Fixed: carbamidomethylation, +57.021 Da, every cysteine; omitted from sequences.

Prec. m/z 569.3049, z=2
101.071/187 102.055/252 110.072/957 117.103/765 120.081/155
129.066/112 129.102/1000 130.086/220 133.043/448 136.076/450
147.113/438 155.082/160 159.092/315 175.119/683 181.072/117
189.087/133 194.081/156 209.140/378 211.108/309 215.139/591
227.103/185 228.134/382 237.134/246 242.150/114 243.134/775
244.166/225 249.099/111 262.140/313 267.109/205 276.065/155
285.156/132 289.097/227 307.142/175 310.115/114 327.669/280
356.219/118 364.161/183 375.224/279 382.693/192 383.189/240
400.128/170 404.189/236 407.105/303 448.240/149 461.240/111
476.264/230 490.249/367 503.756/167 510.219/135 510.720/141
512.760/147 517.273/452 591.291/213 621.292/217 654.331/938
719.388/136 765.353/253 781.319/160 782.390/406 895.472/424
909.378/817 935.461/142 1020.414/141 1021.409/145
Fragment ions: [(101.071, "imm. Q"), (102.055, "imm. E"), (110.072, "imm. H"), (175.119, "y1"), (215.139, "a2"), (243.134, "b2"), (327.669, "y5++"), (356.219, "b3"), (382.693, "y6-H2O++"), (383.189, "y6-NH3++"), (404.189, "y3"), (448.240, "y7++"), (503.756, "y8-H2O++"), (512.760, "y8++"), (517.273, "y4"), (654.331, "y5"), (782.390, "y6"), (895.472, "y7")]
Suggested sequence: LELQHLNDR 99%
Mods: none
Formula: C48H80N16O16
Calculated monoisotopic mass: 1136.5938 Da
Precursor error: +1.3 ppm
Share of listed intensity explained: 38%
Bonds covered: 7 of 8
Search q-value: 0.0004
Source protein: Lamin-A-like isoform X2 (LOC116306100, A0A6P8IXY5)
Position in protein: 38-46
Measured neutral mass: 1136.595 Da

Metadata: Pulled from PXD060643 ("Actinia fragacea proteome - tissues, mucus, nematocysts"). Source organism: Actinia fragacea. Recorded for this sample: extract: SDT buffer protein extract, trypsin digest. Proteins were cut into peptides with trypsin. The instrument in this experiment was Q Exactive HF; ions were fragmented by HCD.